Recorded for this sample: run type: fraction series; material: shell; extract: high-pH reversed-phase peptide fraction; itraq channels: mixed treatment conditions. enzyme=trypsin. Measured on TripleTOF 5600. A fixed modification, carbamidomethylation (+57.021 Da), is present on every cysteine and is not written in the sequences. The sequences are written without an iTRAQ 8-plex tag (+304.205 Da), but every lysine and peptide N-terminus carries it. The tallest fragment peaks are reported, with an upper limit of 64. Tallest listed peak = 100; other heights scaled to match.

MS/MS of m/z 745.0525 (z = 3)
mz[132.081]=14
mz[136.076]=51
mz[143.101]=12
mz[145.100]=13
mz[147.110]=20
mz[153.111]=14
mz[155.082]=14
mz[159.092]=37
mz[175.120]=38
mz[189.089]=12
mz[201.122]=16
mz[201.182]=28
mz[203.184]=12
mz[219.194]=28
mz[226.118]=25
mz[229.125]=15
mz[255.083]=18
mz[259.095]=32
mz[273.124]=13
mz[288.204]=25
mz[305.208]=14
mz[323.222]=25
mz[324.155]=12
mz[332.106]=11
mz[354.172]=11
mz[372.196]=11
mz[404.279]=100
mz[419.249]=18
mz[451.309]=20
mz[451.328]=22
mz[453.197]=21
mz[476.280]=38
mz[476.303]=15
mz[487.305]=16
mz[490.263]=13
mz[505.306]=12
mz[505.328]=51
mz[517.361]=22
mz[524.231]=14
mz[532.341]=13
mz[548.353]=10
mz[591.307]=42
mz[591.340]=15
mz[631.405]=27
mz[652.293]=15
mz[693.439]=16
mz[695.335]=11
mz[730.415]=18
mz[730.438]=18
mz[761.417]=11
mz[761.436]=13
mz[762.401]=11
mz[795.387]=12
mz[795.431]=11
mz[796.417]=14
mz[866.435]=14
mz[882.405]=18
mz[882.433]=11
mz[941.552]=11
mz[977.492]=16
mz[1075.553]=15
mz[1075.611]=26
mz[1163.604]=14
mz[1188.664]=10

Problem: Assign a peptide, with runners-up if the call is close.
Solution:
1. VINISEDIYSGFN(+0.98)STLR | very high, 99%

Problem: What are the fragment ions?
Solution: 175.120 is y1; 288.204 is y2; 476.280 is y4; 591.307 is y5; 795.387 is y7; 882.433 is y8; 404.279 is b1; 517.361 is b2; 631.405 is b3; 1075.611 is b7; 1188.664 is b8; 332.106 is int. SED; 136.076 is imm Y

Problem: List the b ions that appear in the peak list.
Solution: b1, b2, b3, b7 and b8.